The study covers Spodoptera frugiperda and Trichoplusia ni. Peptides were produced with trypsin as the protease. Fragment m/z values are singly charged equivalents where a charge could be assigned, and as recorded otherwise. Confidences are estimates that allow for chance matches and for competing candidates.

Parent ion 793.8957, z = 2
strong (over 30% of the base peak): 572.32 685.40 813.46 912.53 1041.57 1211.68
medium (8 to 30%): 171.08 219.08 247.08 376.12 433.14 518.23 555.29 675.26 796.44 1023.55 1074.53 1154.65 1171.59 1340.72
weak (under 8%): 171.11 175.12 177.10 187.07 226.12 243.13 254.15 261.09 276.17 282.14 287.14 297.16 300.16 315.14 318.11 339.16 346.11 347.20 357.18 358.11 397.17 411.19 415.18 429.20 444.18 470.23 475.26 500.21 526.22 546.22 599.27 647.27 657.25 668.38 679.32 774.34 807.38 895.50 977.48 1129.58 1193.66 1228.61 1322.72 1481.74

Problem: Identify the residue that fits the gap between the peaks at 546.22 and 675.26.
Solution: The interval measures 129.04 and matches glutamate (E), residue mass 129.04.

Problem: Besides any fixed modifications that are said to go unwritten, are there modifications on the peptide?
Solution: No.

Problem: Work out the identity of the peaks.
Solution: y1 (175.12), y2 (276.17), y3 (347.20), y4 (475.26), y5 (572.32), y6 (685.40), y7 (813.46), y8 (912.53), y9 (1041.57), y10 (1154.65), y11 (1211.68), y12 (1340.72), b2 (247.08), b3 (376.12), b4 (433.14), b5 (546.22), b6 (675.26), b7 (774.34), y5-NH3 (555.29), y7-NH3 (796.44), y8-NH3 (895.50), y9-H2O (1023.55), y11-H2O (1193.66), b3-H2O (358.11), b6-H2O (657.25), a2 (219.08), a5 (518.23), a6 (647.27), GL internal (171.11), EG internal (187.07), PQ internal (226.12), LE internal (243.13), ME internal (261.09), EGL-H2O internal (282.14), PQA internal (297.16), EGL internal (300.16), MEG internal (318.11), EVQ-H2O internal (339.16), EVQ internal (357.18), EGLE internal (429.20)

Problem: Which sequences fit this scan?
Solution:
* DMEGLEVQLPQATR (0.99)

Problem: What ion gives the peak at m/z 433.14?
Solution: The peak at m/z 433.14 belongs to b4, i.e. the first 4 residues (DMEG), charge 1+.

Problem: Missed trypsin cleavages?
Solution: The peptide contains none.

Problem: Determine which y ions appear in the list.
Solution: y1, y2, y3, y4, y5, y6, y7, y8, y9, y10, y11 and y12.